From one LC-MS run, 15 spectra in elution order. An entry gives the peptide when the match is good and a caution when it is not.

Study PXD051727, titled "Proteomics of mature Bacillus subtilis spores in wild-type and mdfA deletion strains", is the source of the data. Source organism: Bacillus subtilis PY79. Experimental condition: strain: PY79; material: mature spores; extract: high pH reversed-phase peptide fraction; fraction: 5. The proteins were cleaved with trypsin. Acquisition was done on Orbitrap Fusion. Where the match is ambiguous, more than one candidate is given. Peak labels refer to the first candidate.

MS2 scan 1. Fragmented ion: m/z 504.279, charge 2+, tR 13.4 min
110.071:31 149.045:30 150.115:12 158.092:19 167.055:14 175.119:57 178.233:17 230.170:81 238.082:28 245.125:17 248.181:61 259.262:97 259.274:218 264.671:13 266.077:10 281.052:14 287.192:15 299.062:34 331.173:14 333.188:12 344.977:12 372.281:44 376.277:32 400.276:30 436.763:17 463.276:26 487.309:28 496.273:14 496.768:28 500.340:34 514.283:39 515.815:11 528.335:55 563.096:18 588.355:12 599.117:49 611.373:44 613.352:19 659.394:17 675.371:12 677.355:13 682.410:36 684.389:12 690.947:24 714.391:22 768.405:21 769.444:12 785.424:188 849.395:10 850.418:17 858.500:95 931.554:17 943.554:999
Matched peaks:
y_1: 175.119
y_3: 333.188
b_1: 287.192
b_2: 400.276
b_3: 528.335
b_4: 675.371
y_1-NH3: 158.092
y_2-NH3: 245.125
b_4-CH4SO: 611.373
b_5-CH4SO: 682.410
b_6-CH4SO: 769.444
a_2: 372.281
a_3: 500.340
intact tag: 230.170
Putative IDs:
#1 (tmt)-GIQM(ox)ASR 90%

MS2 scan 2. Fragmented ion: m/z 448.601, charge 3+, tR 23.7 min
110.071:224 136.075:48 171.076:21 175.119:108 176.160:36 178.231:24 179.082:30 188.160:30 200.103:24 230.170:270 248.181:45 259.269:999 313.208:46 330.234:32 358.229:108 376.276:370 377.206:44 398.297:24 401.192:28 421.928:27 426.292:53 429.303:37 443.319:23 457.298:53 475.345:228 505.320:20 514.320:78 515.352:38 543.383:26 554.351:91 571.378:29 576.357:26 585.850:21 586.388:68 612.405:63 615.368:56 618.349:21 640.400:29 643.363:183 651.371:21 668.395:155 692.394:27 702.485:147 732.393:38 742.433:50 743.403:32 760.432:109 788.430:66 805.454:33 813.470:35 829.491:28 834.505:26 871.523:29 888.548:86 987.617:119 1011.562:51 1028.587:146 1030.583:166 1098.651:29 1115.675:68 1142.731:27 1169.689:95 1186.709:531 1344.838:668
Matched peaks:
y_1: 376.276
y_2: 475.345
y_3: 612.405
b_1: 377.206
b_3: 618.349
b_4: 732.393
b_2-CH4SO: 426.292
b_3-CH4SO: 554.351
b_4-CH4SO: 668.395
b_5-CH4SO: 805.454
Imm-H: 110.071
intact tag: 230.170
Putative IDs:
#1 (tmt)-M(ox)LQNHVK(tmt) 99%

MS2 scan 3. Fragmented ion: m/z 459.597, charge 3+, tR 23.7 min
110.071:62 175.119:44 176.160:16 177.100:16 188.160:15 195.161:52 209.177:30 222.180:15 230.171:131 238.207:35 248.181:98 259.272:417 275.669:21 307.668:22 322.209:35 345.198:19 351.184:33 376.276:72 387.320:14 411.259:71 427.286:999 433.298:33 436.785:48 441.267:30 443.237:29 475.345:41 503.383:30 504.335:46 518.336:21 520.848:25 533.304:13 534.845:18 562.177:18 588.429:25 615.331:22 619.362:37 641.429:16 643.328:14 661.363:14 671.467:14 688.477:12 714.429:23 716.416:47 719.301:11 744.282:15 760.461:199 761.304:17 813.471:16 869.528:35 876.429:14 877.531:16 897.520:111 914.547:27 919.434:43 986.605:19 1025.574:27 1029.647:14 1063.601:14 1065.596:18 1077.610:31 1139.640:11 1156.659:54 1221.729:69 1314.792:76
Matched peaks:
y_1: 376.276
y_2: 475.345
y_3: 588.429
y_4-CH4SO: 671.467
b_2-CH4SO: 441.267
Imm-H: 110.071
intact tag: 230.171
Putative IDs:
#1 (tmt)-M(ox)QHM(ox)LVK(tmt) 90%

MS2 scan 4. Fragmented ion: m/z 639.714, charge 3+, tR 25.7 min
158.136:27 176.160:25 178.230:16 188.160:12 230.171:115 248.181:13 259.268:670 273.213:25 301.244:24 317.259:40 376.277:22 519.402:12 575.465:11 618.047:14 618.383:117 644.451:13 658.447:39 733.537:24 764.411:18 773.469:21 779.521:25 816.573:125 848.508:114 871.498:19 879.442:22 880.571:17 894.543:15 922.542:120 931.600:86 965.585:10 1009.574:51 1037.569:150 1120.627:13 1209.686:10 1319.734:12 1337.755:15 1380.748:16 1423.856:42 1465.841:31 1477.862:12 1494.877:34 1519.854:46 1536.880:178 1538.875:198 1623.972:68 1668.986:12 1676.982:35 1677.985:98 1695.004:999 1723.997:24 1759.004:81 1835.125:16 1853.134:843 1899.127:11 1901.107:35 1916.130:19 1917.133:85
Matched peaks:
y_1: 376.277
y_2: 733.537
y_3: 880.571
b_2: 644.451
b_4: 922.542
b_5: 1037.569
y_3-CH4SO: 816.573
y_4-CH4SO: 931.600
y_6-CH4SO: 1209.686
b_7-CH4SO: 1477.862
a_3: 779.521
a_4: 894.543
a_5: 1009.574
prec-CH4SO+++: 618.383
prec: 1917.133
intact tag: 230.171
Putative IDs:
#1 (tmt)-GK(tmt)YDDM(ox)K(tmt)K(tmt) 90%

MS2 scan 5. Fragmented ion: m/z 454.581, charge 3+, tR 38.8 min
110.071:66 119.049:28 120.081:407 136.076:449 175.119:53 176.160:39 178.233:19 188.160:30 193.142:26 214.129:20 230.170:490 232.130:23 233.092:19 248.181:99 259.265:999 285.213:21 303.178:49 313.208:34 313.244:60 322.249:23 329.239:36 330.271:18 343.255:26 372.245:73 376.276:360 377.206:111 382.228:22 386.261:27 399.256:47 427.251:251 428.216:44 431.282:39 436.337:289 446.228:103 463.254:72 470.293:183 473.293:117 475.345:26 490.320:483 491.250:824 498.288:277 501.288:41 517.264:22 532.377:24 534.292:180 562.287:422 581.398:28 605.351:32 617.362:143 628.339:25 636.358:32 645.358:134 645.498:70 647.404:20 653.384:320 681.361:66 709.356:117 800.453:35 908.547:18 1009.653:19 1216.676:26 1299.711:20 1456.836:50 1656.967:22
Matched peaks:
y_1: 376.276
y_2: 490.320
y_3: 653.384
y_4: 800.453
b_1: 377.206
b_2: 491.250
b_3: 562.287
b_4: 709.356
y_2-NH3: 473.293
y_3-NH3: 636.358
b_2-CH4SO: 427.251
b_3-CH4SO: 498.288
b_4-CH4SO: 645.358
a_2: 463.254
a_3: 534.292
a_4: 681.361
Imm-F: 120.081
Imm-Y: 136.076
intact tag: 230.170
Putative IDs:
#1 (tmt)-M(ox)NAFYNK(tmt) 99%

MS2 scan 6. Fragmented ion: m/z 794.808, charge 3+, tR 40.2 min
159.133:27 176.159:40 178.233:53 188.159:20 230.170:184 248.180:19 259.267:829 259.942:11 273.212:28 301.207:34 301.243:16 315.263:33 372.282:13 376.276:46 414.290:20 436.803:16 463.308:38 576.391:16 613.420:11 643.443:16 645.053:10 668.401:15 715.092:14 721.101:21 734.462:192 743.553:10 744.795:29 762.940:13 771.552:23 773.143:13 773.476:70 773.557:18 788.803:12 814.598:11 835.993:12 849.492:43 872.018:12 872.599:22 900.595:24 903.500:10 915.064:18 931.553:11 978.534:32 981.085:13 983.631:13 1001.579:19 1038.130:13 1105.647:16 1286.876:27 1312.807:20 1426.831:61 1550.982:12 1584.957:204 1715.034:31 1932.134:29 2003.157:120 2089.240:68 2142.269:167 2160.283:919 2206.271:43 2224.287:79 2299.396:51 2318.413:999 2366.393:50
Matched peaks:
y_1: 376.276
y_2: 463.308
y_3: 576.391
y_5: 734.462
y_6: 849.492
y_7: 978.534
y_8++: 668.401
b_1: 301.207
b_2: 414.290
b_3: 771.552
b_4: 900.595
b_5-CH4SO: 983.631
b_8-CH4SO: 1584.957
a_1: 273.212
a_3: 743.553
a_4: 872.599
prec-CH4SO+++: 773.476
prec-H2O+++: 788.803
intact tag: 230.170
Putative IDs:
#1 (tmt)-ALK(tmt)EM(ox)K(tmt)EDGTLSK(tmt) 90%

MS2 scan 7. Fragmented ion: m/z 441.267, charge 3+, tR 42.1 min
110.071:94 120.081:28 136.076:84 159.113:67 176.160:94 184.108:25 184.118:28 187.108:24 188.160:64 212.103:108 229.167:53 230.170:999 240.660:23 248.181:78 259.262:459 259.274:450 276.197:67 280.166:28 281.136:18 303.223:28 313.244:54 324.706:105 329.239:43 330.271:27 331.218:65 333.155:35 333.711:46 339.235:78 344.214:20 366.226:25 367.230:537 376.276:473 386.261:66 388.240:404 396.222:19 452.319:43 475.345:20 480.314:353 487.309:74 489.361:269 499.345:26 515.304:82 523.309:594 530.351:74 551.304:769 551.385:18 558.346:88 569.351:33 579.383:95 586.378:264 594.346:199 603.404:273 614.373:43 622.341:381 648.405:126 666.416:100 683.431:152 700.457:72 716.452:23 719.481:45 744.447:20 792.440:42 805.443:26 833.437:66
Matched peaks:
y_1: 376.276
y_2: 489.361
y_3: 603.404
y_4: 700.457
b_1: 331.218
b_2: 388.240
b_3: 551.304
b_4: 622.341
b_6: 833.437
y_3-NH3: 586.378
y_4-NH3: 683.431
a_1: 303.223
a_3: 523.309
a_4: 594.346
a_6: 805.443
internal PN-CO: 184.108
internal PN: 212.103
internal APNL: 396.222
Imm-Y: 136.076
intact tag: 230.170
Putative IDs:
#1 (tmt)-TGYAPNLK(tmt) 99%

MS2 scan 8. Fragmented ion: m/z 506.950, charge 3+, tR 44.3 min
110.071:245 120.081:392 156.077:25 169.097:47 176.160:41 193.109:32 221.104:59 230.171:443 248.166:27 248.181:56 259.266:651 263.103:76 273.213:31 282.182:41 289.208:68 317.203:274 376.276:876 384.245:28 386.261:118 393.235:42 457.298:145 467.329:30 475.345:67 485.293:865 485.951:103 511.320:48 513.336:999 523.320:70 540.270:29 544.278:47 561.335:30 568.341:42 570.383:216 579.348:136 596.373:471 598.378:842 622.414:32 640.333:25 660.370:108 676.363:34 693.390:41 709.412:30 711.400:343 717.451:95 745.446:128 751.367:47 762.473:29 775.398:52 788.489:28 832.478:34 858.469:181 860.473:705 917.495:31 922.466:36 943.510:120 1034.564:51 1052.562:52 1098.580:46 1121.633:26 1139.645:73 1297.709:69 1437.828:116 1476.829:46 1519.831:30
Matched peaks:
y_1: 376.276
y_2: 475.345
y_3: 622.414
b_1: 393.235
b_2: 540.270
b_4-H2O: 751.367
Imm-F: 120.081
intact tag: 230.171
Putative IDs:
#1 (tmt)-YM(ox)TQQFVK(tmt) 90%
Likely interfering peptide: (tmt)-SPALFDM(ox)HK(tmt), 3+, precursor 507.28. Ions: b_3 485.293, y_2 513.336, b_4 598.378, y_3 660.370, b_5 745.446, y_4 775.398, b_6 860.473, y_5 922.466

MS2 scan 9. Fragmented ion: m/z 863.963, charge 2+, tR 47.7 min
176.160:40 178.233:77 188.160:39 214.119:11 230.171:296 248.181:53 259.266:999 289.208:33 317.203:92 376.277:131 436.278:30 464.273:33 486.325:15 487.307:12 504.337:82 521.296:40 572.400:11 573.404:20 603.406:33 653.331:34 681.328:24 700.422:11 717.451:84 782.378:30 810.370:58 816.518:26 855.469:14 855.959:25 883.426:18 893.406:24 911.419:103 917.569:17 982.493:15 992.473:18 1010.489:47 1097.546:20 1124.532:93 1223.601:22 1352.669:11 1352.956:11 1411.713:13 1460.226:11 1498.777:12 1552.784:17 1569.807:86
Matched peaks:
y_1: 376.277
y_2: 504.337
y_3: 603.406
y_4: 717.451
y_5: 816.518
y_6: 917.569
b_1: 317.203
b_2: 464.273
b_3: 521.296
b_4: 681.328
b_5: 810.370
b_6: 911.419
b_7: 1010.489
b_8: 1124.532
b_9: 1223.601
y_2-H2O: 486.325
y_2-NH3: 487.307
y_4-NH3: 700.422
b_6-H2O: 893.406
b_7-H2O: 992.473
a_1: 289.208
a_2: 436.278
a_4: 653.331
a_5: 782.378
a_6: 883.426
a_7: 982.493
intact tag: 230.171
Putative IDs:
#1 (tmt)-SFGC(cam)ETVNVQK(tmt) 99%

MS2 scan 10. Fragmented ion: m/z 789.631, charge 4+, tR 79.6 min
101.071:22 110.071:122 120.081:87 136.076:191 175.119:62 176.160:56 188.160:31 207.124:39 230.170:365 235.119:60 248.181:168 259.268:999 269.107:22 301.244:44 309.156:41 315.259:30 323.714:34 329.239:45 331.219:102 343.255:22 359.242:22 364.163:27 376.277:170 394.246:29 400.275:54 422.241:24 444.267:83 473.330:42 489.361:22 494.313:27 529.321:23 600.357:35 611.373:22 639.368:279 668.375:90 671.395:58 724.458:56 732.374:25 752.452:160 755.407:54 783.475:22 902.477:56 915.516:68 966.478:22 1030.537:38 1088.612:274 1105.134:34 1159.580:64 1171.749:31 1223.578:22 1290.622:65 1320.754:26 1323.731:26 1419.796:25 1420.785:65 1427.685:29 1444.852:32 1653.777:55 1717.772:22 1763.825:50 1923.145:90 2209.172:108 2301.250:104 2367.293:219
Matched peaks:
y_1: 175.119
y_3: 359.242
y_6: 732.374
y_8: 966.478
y_10: 1223.578
y_14: 1717.772
b_1: 331.219
b_4: 639.368
b_5: 752.452
b_6: 915.516
y_5-H2O++: 309.156
y_6-CH4SO: 668.375
y_7-CH4SO: 755.407
y_8-CH4SO: 902.477
y_9-CH4SO: 1030.537
y_10-CH4SO: 1159.580
y_11-CH4SO: 1290.622
y_12-CH4SO: 1427.685
y_14-CH4SO: 1653.777
a_2: 400.275
a_4: 611.373
a_5: 724.458
internal PEH: 364.163
internal PPNL: 422.241
Imm-Q: 101.071
Imm-H: 110.071
Imm-F: 120.081
Imm-Y: 136.076
intact tag: 230.170
Putative IDs:
#1 (tmt)-TPPNLYM(ox)TFQPEHMEQFSPM(ox)EALR 75%
#2 (tmt)-TPPNLYMTFQPEHM(ox)EQFSPM(ox)EALR 10%

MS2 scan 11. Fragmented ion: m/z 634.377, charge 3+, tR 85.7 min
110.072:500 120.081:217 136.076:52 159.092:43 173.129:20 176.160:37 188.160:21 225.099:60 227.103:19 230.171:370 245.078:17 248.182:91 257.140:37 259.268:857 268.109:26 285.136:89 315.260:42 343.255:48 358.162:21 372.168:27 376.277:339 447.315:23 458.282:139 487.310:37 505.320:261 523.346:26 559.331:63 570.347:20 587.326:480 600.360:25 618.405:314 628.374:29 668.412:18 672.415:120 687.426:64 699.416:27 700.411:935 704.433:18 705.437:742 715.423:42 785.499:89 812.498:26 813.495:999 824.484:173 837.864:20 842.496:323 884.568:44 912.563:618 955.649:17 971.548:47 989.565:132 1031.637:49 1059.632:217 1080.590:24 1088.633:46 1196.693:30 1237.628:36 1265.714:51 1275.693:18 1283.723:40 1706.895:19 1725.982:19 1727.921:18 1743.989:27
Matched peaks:
y_1: 376.277
y_2: 505.320
y_3: 618.405
y_4: 705.437
y_5: 842.496
y_6: 989.565
y_7: 1088.633
b_1: 343.255
b_2: 458.282
b_3: 587.326
b_4: 700.411
b_5: 813.495
b_6: 912.563
b_7: 1059.632
b_8: 1196.693
b_9: 1283.723
y_2-H2O: 487.310
y_4-H2O: 687.426
y_5-H2O: 824.484
y_6-H2O: 971.548
b_9-H2O: 1265.714
a_1: 315.260
a_3: 559.331
a_4: 672.415
a_5: 785.499
a_6: 884.568
a_7: 1031.637
prec-H2O+++: 628.374
internal HS: 225.099
internal DE: 245.078
internal FH-CO: 257.140
internal FH: 285.136
internal DEI: 358.162
internal FHS: 372.168
Imm-H: 110.072
Imm-F: 120.081
intact tag: 230.171
Putative IDs:
#1 (tmt)-IDEIIVFHSLEK(tmt) 99%

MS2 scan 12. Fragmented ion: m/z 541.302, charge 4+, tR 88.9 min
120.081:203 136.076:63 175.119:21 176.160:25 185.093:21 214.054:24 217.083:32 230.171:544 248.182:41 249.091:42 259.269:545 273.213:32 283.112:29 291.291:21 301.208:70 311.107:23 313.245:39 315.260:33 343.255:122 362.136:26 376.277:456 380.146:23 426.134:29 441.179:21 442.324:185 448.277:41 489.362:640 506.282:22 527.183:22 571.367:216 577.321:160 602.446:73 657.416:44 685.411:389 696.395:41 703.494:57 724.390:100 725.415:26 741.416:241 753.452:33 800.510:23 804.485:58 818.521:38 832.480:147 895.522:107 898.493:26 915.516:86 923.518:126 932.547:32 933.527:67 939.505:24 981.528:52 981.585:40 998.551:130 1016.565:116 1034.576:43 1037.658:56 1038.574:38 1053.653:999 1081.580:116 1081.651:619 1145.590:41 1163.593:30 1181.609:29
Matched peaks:
y_1: 376.277
y_2: 489.362
y_3: 602.446
y_4: 703.494
y_5: 818.521
y_6: 981.585
b_1: 343.255
b_2: 442.324
b_3: 571.367
b_4: 685.411
b_5: 832.480
b_6: 933.527
b_7: 1034.576
b_8: 1181.609
y_5-H2O: 800.510
b_6-H2O: 915.516
b_7-H2O: 1016.565
b_8-H2O: 1163.593
a_1: 315.260
a_4: 657.416
a_5: 804.485
internal YDT-H2O: 362.136
internal YDT: 380.146
internal M(ox)YD: 426.134
internal TM(ox)YD: 527.183
Imm-F: 120.081
Imm-Y: 136.076
intact tag: 230.171
Putative IDs:
#1 (tmt)-LVENFTTM(ox)YDTILK(tmt) 99%

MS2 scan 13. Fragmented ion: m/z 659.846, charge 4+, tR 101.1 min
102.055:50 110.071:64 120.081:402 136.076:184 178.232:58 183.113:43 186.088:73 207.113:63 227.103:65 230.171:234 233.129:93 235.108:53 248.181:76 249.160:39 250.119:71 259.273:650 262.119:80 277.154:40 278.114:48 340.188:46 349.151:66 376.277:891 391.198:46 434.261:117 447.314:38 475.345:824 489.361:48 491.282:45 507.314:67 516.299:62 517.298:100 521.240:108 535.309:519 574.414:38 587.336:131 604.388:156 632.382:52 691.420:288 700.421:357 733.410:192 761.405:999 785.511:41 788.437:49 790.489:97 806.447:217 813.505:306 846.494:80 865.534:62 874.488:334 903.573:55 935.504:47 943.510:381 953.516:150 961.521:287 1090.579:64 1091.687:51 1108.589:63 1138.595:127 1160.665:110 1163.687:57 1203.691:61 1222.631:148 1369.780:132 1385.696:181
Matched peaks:
y_1: 376.277
y_2: 475.345
y_3: 604.388
y_4: 691.420
y_5: 806.447
y_6: 953.516
y_8: 1138.595
b_2: 434.261
b_3: 535.309
b_5: 761.405
b_6: 874.488
b_7: 961.521
b_8: 1108.589
b_9: 1222.631
b_10: 1385.696
y_5-H2O: 788.437
y_6-H2O: 935.504
b_3-H2O: 517.298
b_7-H2O: 943.510
b_8-H2O: 1090.579
a_3: 507.314
a_5: 733.410
a_6: 846.494
internal GQ: 186.088
internal SF-CO: 207.113
internal PE: 227.103
internal SF: 235.108
internal YL-CO: 249.160
internal NY-CO: 250.119
internal FN: 262.119
internal YL: 277.154
internal NY: 278.114
internal PEI: 340.188
internal SFN: 349.151
internal NYL: 391.198
Imm-E: 102.055
Imm-F: 120.081
Imm-Y: 136.076
intact tag: 230.171
Putative IDs:
#1 (tmt)-GFTPEISFNYLGQFDSEVK(tmt) 99%

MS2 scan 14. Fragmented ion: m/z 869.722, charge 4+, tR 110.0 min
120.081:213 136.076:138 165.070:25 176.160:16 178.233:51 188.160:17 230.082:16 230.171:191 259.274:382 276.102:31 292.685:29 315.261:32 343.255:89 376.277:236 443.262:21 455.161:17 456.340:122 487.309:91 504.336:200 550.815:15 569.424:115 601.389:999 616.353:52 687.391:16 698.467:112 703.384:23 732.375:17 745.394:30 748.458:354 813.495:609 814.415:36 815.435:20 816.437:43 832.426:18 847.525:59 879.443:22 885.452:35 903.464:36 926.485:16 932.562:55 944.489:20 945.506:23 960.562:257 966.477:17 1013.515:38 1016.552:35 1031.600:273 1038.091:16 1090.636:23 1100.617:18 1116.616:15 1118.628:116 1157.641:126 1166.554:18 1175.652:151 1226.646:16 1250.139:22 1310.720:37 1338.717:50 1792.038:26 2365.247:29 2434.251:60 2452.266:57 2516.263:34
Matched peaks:
y_1: 376.277
y_2: 504.336
y_3: 601.389
y_4: 748.458
y_5: 847.525
y_11: 1792.038
b_1: 343.255
b_2: 456.340
b_3: 569.424
b_4: 698.467
b_5: 813.495
b_6: 960.562
b_7: 1031.600
b_8: 1118.628
b_9: 1175.652
b_10: 1338.717
b_18: 2516.263
y_2-NH3: 487.309
y_3-NH3++: 292.685
b_8-H2O: 1100.617
b_9-H2O: 1157.641
b_17-CH4SO: 2365.247
b_18-CH4SO: 2452.266
a_1: 315.261
a_6: 932.562
a_8: 1090.636
a_10: 1310.720
internal M(ox)Q: 276.102
internal SGYM(ox): 455.161
internal EK(tmt)E: 616.353
internal AEK(tmt)E: 687.391
internal K(tmt)EES: 703.384
internal EK(tmt)EE: 745.394
Imm-F: 120.081
Imm-Y: 136.076
intact tag: 230.171
Putative IDs:
#1 (tmt)-ILLEDFASGYM(ox)QAEK(tmt)EESLVFPQK(tmt) 99%

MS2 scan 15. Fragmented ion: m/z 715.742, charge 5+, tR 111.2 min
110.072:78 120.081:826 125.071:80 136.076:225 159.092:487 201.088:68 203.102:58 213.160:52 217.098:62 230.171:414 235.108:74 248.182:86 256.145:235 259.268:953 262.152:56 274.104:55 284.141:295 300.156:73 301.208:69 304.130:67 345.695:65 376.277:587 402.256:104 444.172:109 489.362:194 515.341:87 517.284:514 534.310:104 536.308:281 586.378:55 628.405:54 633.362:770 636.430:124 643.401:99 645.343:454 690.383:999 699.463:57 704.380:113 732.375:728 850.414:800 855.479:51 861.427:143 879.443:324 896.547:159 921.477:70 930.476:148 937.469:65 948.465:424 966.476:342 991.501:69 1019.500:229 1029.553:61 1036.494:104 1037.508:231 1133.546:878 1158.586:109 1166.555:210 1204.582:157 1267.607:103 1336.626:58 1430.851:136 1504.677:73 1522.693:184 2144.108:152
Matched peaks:
y_1: 376.277
y_2: 536.308
y_3: 633.362
y_4: 690.383
y_4++: 345.695
y_5: 850.414
y_6: 1036.494
y_7: 1133.546
y_8: 1204.582
b_1: 301.208
b_2: 402.256
b_3: 517.284
b_4: 645.343
b_5: 732.375
b_6: 879.443
b_7: 966.476
b_8: 1037.508
b_9: 1166.555
b_10: 1267.607
b_6-H2O: 861.427
b_7-H2O: 948.465
b_8-H2O: 1019.500
b_11-H2O: 1336.626
b_13-H2O: 1522.693
a_5: 704.380
internal AE: 201.088
internal VL: 213.160
internal SF-H2O: 217.098
internal SF: 235.108
internal PW-CO: 256.145
internal SEG: 274.104
internal PW: 284.141
internal LAD: 300.156
internal PWC(cam): 444.172
Imm-F: 120.081
Imm-W: 159.092
intact tag: 230.171
Putative IDs:
#1 (tmt)-ATDQSFSAETSEGVVLADFWAPWC(cam)GPC(cam)K(tmt) 90%